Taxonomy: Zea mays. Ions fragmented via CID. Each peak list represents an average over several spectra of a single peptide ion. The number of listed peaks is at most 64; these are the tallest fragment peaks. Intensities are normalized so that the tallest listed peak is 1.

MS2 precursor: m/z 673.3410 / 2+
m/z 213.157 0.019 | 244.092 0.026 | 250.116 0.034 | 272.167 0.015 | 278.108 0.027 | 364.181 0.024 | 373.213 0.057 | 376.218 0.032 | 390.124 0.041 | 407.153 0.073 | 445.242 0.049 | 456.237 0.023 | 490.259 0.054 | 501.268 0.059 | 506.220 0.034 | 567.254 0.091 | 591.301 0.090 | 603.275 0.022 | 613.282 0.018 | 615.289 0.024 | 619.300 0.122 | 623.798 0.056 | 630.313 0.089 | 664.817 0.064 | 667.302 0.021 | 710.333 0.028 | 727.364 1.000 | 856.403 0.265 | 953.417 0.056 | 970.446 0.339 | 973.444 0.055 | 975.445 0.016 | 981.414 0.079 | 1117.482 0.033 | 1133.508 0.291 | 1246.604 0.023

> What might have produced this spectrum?
- VLYNEPEQTPR - 99%

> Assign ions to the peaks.
b2: 213.157
internal NE: 244.092
internal YN-CO: 250.116
y2: 272.167
internal YN: 278.108
y6^2: 364.181
y3: 373.213
b3: 376.218
internal YNE: 407.153
b4: 490.259
y4: 501.268
y9^2: 567.254
a5: 591.301
y5-NH3: 613.282
y10-NH3^2: 615.289
b5: 619.300
y10^2: 623.798
y5: 630.313
prec-NH3^2: 664.817
y6-NH3: 710.333
y6: 727.364
y7: 856.403
y8-NH3: 953.417
y8: 970.446
b8: 973.444
y9: 1133.508
y10: 1246.604

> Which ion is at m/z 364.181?
The m/z 364.181 peak is y6^2, meaning the last 6 residues (PEQTPR), charge 2+.

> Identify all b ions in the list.
b2, b3, b4, b5 and b8.

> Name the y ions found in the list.
y2, y3, y4, y5, y6, y7, y8, y9 and y10.

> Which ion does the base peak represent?
m/z 727.364 corresponds to y6, i.e. the last 6 residues (PEQTPR), charge 1+.